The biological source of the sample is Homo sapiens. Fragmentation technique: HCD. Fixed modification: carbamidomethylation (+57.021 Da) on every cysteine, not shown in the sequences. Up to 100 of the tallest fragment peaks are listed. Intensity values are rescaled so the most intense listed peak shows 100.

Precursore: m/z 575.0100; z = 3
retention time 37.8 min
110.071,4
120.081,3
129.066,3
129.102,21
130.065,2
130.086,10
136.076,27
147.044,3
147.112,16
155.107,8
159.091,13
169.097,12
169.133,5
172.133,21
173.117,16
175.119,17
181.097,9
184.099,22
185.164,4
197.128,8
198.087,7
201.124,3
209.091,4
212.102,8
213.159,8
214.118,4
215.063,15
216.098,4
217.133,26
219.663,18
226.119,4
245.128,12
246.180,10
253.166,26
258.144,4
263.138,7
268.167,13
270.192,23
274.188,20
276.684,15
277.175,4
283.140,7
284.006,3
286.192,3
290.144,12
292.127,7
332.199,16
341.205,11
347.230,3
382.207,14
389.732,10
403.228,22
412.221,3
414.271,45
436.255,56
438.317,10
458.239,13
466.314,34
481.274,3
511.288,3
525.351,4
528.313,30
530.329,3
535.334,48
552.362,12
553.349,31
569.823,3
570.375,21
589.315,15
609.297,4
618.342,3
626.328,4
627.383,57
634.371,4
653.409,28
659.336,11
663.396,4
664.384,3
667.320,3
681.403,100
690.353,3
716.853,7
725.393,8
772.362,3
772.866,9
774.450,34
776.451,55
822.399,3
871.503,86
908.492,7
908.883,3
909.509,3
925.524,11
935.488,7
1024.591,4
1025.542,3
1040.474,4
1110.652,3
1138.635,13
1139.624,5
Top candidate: (+43.01)-KIRPVSQPFVNPAVK
Certainty: 85%
Chemical formula: C79H131N23O20
Monoisotopic mass: 1721.9941 Da
Precursor mass error: +8.2 ppm
Explained intensity: 37%
Bonds covered: 8 of 14
Species: Homo sapiens
Residues whose order the peaks leave open: I2-Q7, P12-A13
Annotated peaks:
imm. F: 120.08
y1-H2O: 129.10
y1-NH3: 130.09
y1: 147.11
y2: 246.18
b2-NH3: 268.17
internal NPA: 283.14
internal VNPA: 382.21
internal PVSQ: 412.22
y4: 414.27
y8(2+): 436.26
internal PFVN: 458.24
internal IRPV: 466.31
y5-NH3: 511.29
y5: 528.31
internal PFVNPA: 626.33
y6: 627.38
y7: 774.45
y14(2+): 776.45
y8: 871.50